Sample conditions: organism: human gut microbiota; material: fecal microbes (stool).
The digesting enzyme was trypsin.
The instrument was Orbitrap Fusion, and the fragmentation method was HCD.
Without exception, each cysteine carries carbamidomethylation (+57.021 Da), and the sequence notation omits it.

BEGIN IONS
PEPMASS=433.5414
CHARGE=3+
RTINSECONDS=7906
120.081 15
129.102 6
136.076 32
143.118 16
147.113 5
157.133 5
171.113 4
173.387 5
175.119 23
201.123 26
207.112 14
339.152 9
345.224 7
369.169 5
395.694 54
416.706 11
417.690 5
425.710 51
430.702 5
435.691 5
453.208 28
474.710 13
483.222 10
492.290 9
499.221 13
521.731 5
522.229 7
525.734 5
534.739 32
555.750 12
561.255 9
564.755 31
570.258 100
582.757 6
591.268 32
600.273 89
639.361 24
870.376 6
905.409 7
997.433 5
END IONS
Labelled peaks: no ion series assigned
Sequence: unknown
Measured neutral mass: 1297.602 Da